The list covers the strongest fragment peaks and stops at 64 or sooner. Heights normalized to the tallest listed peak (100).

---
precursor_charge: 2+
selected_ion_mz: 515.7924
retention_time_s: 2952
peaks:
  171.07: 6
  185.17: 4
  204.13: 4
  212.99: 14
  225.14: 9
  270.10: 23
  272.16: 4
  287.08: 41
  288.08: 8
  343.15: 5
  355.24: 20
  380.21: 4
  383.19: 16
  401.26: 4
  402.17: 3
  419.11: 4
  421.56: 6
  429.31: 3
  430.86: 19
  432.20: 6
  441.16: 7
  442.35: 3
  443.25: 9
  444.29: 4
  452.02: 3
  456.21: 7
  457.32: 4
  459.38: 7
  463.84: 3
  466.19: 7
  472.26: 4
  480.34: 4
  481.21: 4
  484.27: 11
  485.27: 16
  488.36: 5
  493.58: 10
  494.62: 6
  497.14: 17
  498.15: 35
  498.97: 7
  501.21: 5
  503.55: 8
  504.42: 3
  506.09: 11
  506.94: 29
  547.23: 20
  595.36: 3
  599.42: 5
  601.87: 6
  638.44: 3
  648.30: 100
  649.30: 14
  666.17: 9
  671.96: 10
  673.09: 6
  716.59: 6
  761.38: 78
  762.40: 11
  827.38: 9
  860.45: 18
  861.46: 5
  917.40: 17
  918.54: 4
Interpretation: LGVITDLDGK 99%
PTMs: none; Chemical formula: C45H79N11O16; Calculated mass: 1029.5706 Da; Precursor mass error: -0.4 ppm; Matched intensity: 56%; Bonds covered: 7 of 9; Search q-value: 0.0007; Observed mass: 1029.570 Da
Identified fragments: 204.13 is y2, 432.20 is y4, 547.23 is y5, 648.30 is y6, 761.38 is y7, 860.45 is y8, 430.86 is y8++, 917.40 is y9, 171.07 is b2, 270.10 is b3, 383.19 is b4, 484.27 is b5, 599.42 is b6, 827.38 is b8, 466.19 is b5-H2O, 355.24 is a4, 506.94 is p-H2O++, 649.30 is y6 isotope, 762.40 is y7 isotope, 861.46 is y8 isotope, 918.54 is y9 isotope

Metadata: The proteins were cleaved with trypsin. Recorded with CID fragmentation (instrument: LTQ Orbitrap Velos). Fragment masses are of low resolution, good to about 0.5 m/z.